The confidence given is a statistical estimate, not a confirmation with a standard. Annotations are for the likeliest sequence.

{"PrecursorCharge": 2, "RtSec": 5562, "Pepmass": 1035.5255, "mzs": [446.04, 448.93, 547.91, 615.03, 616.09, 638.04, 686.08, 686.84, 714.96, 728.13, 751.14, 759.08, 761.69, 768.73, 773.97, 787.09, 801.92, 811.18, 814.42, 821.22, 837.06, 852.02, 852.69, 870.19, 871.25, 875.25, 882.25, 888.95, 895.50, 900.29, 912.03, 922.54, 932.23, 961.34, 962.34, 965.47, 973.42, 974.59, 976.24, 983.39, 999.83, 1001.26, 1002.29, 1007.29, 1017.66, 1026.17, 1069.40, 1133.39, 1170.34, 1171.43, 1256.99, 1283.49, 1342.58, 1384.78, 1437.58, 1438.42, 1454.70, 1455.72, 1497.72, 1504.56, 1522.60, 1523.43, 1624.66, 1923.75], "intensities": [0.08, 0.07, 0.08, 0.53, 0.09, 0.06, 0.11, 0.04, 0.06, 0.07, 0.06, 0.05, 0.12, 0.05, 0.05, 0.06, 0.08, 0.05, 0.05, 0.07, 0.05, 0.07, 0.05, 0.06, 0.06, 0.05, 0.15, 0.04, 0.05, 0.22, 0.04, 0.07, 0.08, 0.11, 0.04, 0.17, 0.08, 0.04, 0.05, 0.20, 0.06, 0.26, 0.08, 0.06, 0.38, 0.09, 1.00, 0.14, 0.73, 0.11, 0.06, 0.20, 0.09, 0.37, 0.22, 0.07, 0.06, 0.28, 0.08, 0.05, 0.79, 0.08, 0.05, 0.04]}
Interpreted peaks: 1069.40: y10; 1170.34: y11; 615.03: y6; 1384.78: y13; 1455.72: b14; 1001.26: b10; 1437.58: b14-H2O; 900.29: b9; 1283.49: y12; 983.39: b10-H2O; 882.25: b9-H2O; 1171.43: y11 M+1; 686.08: b7; 616.09: y6 M+1; 1026.17: precursor-H2O 2+; 1342.58: b13; 1002.29: b10 M+1; 1497.72: y14; 973.42: a10; 728.13: y7; 1438.42: b14-H2O M+1; 787.09: b8; 1923.75: b19
Proposed peptide: LEAGAMITLTPEDIPGDAQK
Chance of being right: 0.90
Elemental formula: C89H148N22O32S
Backbone bonds with an ion: 8 of 19
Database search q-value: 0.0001
Measured neutral mass: 2069.036 Da
Residues the ladder does not order: L1-M6, P11-D13, P15-Q19

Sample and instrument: The digest was prepared with trypsin. Spectra from Orbitrap Fusion Lumos, fragmentation method CID. MS2 resolution: low (0.5 m/z tolerance).